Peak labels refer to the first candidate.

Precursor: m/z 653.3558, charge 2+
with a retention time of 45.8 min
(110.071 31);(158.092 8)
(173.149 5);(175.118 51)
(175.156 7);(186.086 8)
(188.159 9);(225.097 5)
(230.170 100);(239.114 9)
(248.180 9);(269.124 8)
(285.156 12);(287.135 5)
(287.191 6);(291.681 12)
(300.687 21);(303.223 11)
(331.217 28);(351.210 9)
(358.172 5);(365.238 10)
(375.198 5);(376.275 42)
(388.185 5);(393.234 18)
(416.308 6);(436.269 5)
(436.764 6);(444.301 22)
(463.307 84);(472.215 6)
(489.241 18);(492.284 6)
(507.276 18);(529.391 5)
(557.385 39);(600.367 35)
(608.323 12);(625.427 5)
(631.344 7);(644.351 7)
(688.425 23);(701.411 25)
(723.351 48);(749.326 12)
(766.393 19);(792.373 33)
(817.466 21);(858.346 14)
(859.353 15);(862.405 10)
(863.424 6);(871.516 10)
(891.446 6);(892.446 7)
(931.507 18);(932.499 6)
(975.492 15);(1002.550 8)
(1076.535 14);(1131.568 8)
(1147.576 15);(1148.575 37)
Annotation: {"y1 +R": 175.118, "y3 +AE": 375.198, "y4 +N": 489.241, "y6 +ME": 749.326, "y7 +L": 862.405, "y8 +L": 975.492, "b1 +(+229.16)-T": 331.217, "b2 +L": 444.301, "b3 +L": 557.385, "b4 +M": 688.425, "b5 +E": 817.466, "b6 +N": 931.507, "b7 +A": 1002.550, "y1-NH3": 158.092, "y2-NH3": 287.135, "y3-NH3": 358.172, "y4-NH3": 472.215, "a1": 303.223, "a2": 416.308, "a3": 529.391, "prec-H2O^2+": 644.351, "intact tag": 230.170}
Best hit: (+229.16)-TLLMENAER - 0.99
Theoretical neutral mass: 1304.6961 Da
Mass error: +0.7 ppm

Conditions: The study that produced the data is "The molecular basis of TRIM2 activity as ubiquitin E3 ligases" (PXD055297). Species in the dataset: Homo sapiens and Mus musculus. The study identifies ubiquitination substrates of the E3 ligase TRIM2 with ubiquitin-specific proximity labelling and TMT proteomics in transfected HEK293-T cells, maps TMEM106B ubiquitination sites and interactors, and profiles the full proteome of wild type versus TRIM2/TRIM3 double knockout mouse stem cell-derived neurons. The sample: method: TMT isobaric labelling, high pH reversed-phase fractionation, nanoLC-MS/MS DDA; fraction: fraction 10. Digestion was done with trypsin. Fragmentation type: HCD.